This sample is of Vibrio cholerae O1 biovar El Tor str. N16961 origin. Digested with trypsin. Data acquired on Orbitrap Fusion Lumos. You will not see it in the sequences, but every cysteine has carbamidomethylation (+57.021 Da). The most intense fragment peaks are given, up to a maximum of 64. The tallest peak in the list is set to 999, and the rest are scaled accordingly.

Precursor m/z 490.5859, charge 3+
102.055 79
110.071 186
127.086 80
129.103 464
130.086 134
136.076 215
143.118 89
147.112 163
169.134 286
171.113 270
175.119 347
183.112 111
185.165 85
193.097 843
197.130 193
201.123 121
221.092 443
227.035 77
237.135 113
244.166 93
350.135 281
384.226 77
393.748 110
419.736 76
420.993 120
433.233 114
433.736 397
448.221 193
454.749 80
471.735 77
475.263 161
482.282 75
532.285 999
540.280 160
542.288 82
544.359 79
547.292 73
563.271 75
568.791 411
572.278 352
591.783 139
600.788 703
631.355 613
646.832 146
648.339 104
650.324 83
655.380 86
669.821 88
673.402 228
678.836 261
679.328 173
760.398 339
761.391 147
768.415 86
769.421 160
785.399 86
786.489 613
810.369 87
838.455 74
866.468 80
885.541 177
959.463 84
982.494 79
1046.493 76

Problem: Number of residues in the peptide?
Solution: The peptide has 15 residues.

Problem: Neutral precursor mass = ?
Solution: (m/z − 1.00728) × 3 = 1468.736 Da.

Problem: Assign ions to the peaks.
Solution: y1 +K 147.112; y4 +GPM(ox) 448.221; y5 +V 547.292; y6 +T 648.339; y7 +H 785.399; y9 +SS 959.463; y10 +S 1046.493; y11 2+ +P 572.278; y12 2+ +G 600.788; y13 2+ +V 650.324; y14 2+ +G 678.836; b2 +IG 171.113; b12 2+ 540.280; y1-H2O 129.103; y1-NH3 130.086; y4-CH4SO 384.226; y10-CH4SO 982.494; y11-H2O 2+ 563.271; y12-CH4SO 2+ 568.791; y12-H2O 2+ 591.783; y14-CH4SO 2+ 646.832; a2 143.118; H immonium 110.071

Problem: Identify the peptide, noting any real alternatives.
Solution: IGVGPSSSHTVGPM(ox)K (99%)